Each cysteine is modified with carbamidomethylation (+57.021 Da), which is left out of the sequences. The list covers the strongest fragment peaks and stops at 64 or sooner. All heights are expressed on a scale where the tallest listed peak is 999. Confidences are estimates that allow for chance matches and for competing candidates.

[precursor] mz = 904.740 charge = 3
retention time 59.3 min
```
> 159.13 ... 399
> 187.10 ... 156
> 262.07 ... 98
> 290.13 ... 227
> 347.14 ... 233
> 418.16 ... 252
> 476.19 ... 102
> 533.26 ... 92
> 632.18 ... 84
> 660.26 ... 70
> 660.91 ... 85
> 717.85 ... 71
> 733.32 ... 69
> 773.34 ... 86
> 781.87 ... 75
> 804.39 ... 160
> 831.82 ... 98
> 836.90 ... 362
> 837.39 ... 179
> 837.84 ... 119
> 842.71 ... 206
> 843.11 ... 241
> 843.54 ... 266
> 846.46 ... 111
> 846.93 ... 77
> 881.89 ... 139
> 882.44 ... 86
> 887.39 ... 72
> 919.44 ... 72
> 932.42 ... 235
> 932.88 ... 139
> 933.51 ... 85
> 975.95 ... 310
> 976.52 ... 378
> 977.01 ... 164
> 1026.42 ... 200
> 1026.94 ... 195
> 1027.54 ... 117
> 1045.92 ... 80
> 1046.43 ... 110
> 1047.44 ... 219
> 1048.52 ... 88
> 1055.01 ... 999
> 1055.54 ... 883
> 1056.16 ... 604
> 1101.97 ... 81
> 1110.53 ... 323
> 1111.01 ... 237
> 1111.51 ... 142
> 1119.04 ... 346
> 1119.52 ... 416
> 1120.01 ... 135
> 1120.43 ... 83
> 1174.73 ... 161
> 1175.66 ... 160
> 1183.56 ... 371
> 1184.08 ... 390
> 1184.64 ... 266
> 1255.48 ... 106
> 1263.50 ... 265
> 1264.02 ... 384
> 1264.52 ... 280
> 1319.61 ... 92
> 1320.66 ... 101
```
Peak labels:
159.13,a2
187.10,b2
347.14,b3
476.19,b4
533.26,y4
632.18,y5
660.26,y12^2
717.85,y13^2
733.32,y6
781.87,y14^2
804.39,y7
846.46,y15^2
881.89,y16^2
919.44,y8
932.88,y17^2
975.95,y18^2
1026.42,y19^2
1045.92,y20-18^2
1047.44,y9
1048.52,y9 13C
1055.01,y20^2
1119.04,y21^2
1174.73,y22-18^2
1183.56,y22^2
1264.02,y23^2
1319.61,y12
Proposed peptide: SVCEQGTSTAEQN[Deamidated]SGKQDATVQTER (90%); SVCEQGTSTAEQ[Deamidated]NSGKQDATVQTER (5%)
The fragments leave the site open.
Chemical formula: C105H174N34O48S
Calculated monoisotopic mass: 2711.1940 Da
Share of listed intensity explained: 39%
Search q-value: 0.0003

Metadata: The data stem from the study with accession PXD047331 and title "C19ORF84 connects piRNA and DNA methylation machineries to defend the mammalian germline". The material is from Mus musculus. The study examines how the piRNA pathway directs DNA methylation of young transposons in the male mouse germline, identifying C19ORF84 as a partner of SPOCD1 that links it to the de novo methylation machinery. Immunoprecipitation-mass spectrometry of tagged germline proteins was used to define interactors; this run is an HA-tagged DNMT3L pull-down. Proteins were digested with trypsin. Instrument: Orbitrap Fusion Lumos, HCD. Expect fragment mass errors of up to 0.5 m/z.